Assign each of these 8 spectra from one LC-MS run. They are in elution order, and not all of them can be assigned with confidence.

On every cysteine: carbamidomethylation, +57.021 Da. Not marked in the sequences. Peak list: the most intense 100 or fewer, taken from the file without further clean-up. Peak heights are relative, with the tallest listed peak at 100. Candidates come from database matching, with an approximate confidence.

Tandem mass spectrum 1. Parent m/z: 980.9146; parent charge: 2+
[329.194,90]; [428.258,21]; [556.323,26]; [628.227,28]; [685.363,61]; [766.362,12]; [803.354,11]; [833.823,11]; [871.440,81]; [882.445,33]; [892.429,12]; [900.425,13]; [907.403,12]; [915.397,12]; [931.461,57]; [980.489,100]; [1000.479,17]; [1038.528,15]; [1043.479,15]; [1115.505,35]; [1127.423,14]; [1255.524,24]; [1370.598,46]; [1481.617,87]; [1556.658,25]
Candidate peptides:
- EEQGEGSEDEWEQVGPR, strong, 90%
Elemental formula: C80H117N23O35; Source protein: Ubiquitin carboxyl-terminal hydrolase 10 (USP10, Q14694); Location: 570-586
Identified fragments: 329.194 [y(3)], 428.258 [y(4)], 556.323 [y(5)], 685.363 [y(6)], 871.440 [y(7)], 1000.479 [y(8)], 1115.505 [y(9)], 1370.598 [y(12)-H2O], 1556.658 [y(14)-H2O]

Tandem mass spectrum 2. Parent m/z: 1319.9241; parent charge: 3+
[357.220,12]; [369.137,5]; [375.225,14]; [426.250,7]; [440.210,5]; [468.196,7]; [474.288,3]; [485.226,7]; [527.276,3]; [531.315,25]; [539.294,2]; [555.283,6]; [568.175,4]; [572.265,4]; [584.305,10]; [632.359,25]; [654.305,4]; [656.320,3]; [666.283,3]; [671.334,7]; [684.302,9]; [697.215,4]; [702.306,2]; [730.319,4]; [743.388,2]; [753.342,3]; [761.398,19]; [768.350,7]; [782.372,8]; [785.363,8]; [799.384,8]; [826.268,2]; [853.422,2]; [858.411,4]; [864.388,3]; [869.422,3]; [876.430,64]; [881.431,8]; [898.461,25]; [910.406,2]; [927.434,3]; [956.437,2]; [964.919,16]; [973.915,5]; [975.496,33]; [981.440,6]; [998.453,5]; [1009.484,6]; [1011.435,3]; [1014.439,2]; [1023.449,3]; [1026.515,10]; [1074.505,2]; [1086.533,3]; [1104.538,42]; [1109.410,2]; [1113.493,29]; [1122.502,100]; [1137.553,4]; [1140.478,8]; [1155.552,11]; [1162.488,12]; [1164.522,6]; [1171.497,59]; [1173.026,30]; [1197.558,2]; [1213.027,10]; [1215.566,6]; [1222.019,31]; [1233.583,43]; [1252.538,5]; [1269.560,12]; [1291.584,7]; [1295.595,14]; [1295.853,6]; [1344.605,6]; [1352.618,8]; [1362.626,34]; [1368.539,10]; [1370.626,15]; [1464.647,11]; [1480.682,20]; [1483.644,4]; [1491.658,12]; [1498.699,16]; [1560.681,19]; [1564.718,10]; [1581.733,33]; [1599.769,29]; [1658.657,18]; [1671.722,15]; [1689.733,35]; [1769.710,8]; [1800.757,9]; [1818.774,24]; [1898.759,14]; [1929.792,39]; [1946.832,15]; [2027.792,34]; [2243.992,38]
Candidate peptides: unknown

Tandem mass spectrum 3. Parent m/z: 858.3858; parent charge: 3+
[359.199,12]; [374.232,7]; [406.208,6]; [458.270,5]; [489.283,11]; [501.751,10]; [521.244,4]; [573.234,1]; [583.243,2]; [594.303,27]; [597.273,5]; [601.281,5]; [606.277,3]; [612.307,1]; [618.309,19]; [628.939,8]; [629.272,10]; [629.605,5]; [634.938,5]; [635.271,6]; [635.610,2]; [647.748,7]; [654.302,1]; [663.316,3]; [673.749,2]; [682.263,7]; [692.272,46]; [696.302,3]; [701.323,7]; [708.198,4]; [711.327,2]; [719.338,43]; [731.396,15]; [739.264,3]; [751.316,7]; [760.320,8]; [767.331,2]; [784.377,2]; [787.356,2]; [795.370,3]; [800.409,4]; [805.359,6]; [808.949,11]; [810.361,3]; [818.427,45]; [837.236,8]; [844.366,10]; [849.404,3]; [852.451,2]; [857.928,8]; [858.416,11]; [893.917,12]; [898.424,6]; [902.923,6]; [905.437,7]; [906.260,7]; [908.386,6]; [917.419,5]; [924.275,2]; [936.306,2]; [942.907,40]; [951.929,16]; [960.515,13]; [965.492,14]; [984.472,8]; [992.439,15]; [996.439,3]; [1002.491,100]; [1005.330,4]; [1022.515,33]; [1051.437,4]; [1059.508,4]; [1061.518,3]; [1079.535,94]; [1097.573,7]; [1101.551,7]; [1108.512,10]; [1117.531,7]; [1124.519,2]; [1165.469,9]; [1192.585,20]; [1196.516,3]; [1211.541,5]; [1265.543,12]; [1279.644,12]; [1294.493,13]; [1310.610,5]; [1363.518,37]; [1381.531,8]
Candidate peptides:
- SSALVS[Phospho]SHSDNESLGGFSIEDVQK, weak, 45%
- SSALVSS[Phospho]HSDNESLGGFSIEDVQK, very weak, 20%
- SSALVSSHS[Phospho]DNESLGGFSIEDVQK, very weak, 15%
- anything else, very weak, 20%
Identified fragments for the first candidate: 359.199 [b(4)], 601.281 [y(5)-NH3], 618.309 [y(5)], 647.748 [b(12)²⁺], 682.263 [b(13)-H2O²⁺], 731.396 [y(6)], 800.409 [y(7)-H2O], 818.427 [y(7)], 965.492 [y(8)], 1022.515 [y(9)], 1061.518 [y(10)-H2O], 1079.535 [y(10)], 1165.469 [b(11)], 1196.516 [b(12)-H3PO4], 1279.644 [y(12)], 1294.493 [b(12)], 1363.518 [b(13)-H2O], 1381.531 [b(13)]

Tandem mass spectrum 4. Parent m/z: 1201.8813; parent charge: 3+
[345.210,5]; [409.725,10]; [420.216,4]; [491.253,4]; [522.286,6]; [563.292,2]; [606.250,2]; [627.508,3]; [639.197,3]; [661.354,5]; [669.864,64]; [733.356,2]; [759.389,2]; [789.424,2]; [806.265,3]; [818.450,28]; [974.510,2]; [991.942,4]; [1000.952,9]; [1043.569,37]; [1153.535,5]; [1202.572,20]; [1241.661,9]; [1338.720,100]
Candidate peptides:
- SSFQITSVTTDYEGPGS[Phospho]PGASDPPTPQPPTGPPPR via the M+1 peak, very weak, 35%
- SSFQITSVTTDY[Phospho]EGPGSPGASDPPTPQPPTGPPPR via the M+1 peak, very weak, 5%
- SSFQITSVTTDYEGPGSPGAS[Phospho]DPPTPQPPTGPPPR via the M+1 peak, very weak, 5%
- anything else, weak, 55%
Identified fragments for the first candidate: 409.725 [y(8)²⁺], 522.286 [y(10)²⁺], 563.292 [b(5)], 661.354 [y(13)-NH3²⁺], 669.864 [y(13)²⁺], 733.356 [b(7)-H2O], 818.450 [y(8)], 1043.569 [y(10)], 1241.661 [y(12)], 1338.720 [y(13)]

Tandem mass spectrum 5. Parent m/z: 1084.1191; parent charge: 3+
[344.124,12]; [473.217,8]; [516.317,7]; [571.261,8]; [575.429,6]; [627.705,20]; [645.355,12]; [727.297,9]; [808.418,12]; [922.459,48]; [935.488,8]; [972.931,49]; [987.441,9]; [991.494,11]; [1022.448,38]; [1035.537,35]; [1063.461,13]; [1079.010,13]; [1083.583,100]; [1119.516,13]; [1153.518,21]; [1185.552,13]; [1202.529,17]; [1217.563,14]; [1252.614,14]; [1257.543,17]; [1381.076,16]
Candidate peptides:
- M[Oxidation]TEEEVEMLVAGHEDS[Phospho]NGCINYEELVR via the M+1 peak, moderate, 80%
- anything else, very weak, 20%
Identified fragments: 516.317 [y(4)], 645.355 [y(5)], 808.418 [y(6)], 922.459 [y(7)], 972.931 [y(17)-H3PO4²⁺], 1022.448 [y(18)-H3PO4²⁺], 1035.537 [y(8)], 1079.010 [y(19)-H3PO4²⁺], 1252.614 [y(10)]

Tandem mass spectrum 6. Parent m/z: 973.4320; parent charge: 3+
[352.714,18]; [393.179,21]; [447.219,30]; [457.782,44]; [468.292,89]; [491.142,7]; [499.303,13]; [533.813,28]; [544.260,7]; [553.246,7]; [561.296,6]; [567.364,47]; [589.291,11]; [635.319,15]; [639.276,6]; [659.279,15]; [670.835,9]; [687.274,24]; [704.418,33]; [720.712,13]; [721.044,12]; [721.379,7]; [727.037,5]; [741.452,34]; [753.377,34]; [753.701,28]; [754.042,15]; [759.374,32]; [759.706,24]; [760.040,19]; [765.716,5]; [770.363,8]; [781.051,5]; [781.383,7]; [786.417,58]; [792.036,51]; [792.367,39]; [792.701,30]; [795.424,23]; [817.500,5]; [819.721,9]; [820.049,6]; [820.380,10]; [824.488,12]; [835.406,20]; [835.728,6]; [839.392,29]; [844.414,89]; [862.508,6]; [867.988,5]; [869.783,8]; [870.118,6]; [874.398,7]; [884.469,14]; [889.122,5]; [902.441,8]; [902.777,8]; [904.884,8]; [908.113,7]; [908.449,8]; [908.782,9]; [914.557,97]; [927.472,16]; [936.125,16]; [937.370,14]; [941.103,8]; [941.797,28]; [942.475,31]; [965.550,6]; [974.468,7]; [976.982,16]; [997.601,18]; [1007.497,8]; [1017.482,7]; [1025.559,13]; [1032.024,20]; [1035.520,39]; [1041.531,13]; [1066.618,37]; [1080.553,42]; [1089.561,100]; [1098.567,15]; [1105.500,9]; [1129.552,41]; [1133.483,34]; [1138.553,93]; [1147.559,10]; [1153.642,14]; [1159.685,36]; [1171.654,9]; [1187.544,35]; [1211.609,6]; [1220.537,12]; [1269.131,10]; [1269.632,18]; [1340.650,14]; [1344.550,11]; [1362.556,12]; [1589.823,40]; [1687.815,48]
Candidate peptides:
- ISYT[Phospho]PPES[Phospho]PVPSYASST[Phospho]PLHVPVPR, moderate, 65%
- IS[Phospho]YTPPES[Phospho]PVPSYASST[Phospho]PLHVPVPR, very weak, 30%
Source protein: Transcription factor ETV6 (ETV6, P41212); Location: 15-39
Identified fragments for the first candidate: 352.714 [y(6)²⁺], 447.219 [b(4)-H3PO4], 457.782 [y(8)²⁺], 468.292 [y(4)], 499.303 [y(9)-H3PO4²⁺], 567.364 [y(5)], 635.319 [y(11)²⁺], 670.835 [y(12)²⁺], 687.274 [int PPES[Phospho]PV], 704.418 [y(6)], 770.363 [b(7)-H3PO4], 795.424 [y(15)-H3PO4²⁺], 817.500 [y(7)], 835.406 [y(15)-H2O²⁺], 844.414 [y(15)²⁺], 914.557 [y(8)], 937.370 [b(8)-H3PO4], 942.475 [y(17)²⁺], 976.982 [y(18)-H3PO4²⁺], 997.601 [y(9)-H3PO4], 1133.483 [b(10)-H3PO4], 1138.553 [y(21)-H3PO4²⁺], 1171.654 [y(11)-H3PO4], 1187.544 [y(21)²⁺], 1269.632 [y(11)], 1340.650 [y(12)], 1589.823 [y(15)-H3PO4], 1687.815 [y(15)]

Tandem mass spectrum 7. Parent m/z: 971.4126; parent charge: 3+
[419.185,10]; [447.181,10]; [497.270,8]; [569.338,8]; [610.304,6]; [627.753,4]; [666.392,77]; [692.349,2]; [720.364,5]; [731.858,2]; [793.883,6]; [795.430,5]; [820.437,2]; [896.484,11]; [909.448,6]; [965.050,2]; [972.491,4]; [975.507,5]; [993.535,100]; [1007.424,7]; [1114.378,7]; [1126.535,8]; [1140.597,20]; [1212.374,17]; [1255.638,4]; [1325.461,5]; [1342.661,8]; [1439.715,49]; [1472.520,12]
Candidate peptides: not identified

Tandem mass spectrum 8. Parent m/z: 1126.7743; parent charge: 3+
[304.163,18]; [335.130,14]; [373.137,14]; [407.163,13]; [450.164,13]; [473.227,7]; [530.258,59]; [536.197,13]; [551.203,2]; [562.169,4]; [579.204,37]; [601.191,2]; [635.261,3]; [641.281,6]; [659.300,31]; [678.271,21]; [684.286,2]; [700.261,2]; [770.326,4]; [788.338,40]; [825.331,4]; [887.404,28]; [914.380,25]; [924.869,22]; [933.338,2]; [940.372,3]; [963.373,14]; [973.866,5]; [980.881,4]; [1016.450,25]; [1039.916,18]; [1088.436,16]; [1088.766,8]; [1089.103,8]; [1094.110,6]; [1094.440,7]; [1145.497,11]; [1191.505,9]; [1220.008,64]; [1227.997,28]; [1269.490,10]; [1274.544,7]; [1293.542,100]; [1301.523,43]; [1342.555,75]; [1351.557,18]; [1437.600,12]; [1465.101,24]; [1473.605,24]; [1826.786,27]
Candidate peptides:
- YQDEVFGGFVT[Phospho]EPQEES[Phospho]EEEVEEPEER via the M+2 peak, strong, 90%
- YQDEVFGGFVT[Phospho]EPQ[Deamidated]EES[Phospho]EEEVEEPEER via the M+1 peak, very weak, 10%
Elemental formula: C138H200N32O63P2; Source protein: Ras GTPase-activating protein-binding protein 1 (G3BP1, Q13283); Location: 133-159
Identified fragments for the first candidate: 304.163 [y(2)], 373.137 [int QDE], 407.163 [b(3)], 530.258 [y(4)], 536.197 [b(4)], 635.261 [b(5)], 641.281 [y(5)-H2O], 659.300 [y(5)], 770.326 [y(6)-H2O], 788.338 [y(6)], 887.404 [y(7)], 1016.450 [y(8)], 1145.497 [y(9)], 1269.490 [y(20)²⁺], 1274.544 [y(10)], 1826.786 [y(15)-H3PO4]

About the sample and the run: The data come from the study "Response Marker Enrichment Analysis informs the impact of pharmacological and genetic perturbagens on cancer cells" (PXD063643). The sample comes from Homo sapiens. Sample conditions: strain: P31/FUJ; material: acute myeloid leukaemia cell line cells; health: acute myeloid leukaemia; treatment: cytarabine; dose: 2 µM; time: 2 h; extract: phosphopeptide enrichment (TiO2). Enzymatic digestion was performed using trypsin. Spectra from Q Exactive.